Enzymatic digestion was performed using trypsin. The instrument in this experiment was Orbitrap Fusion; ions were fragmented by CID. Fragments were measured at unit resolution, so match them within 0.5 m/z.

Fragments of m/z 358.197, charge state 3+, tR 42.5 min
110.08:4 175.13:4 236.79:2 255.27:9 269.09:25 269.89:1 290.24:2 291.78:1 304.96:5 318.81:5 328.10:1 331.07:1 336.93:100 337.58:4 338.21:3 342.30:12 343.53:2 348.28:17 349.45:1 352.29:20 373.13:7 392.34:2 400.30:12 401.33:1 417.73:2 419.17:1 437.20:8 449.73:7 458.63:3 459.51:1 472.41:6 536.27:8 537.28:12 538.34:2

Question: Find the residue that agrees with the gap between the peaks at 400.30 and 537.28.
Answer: The two peaks differ by 136.98; this matches histidine (H), residue mass 137.06.

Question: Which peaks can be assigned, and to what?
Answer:
* 175.13 = y1 +R
* 437.20 = y3 +M(ox)D
* 536.27 = y4 +V
* 336.93 = y5²⁺ +H
* 400.30 = b2 +(tmt)-VA
* 537.28 = b3 +H
* 318.81 = b4²⁺ +V
* 449.73 = b6²⁺ +M(ox)D
* 269.09 = y4²⁺ or b3²⁺
* 352.29 = precursor-H2O³⁺
* 110.08 = immonium H
* 401.33 = b2+i
* 538.34 = b3+i

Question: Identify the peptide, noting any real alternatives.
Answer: (tmt)-VAHVM(ox)DR
Estimated probability: 99%

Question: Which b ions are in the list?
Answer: b2, b3, b4 and b6.

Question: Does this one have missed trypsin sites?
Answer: There are none.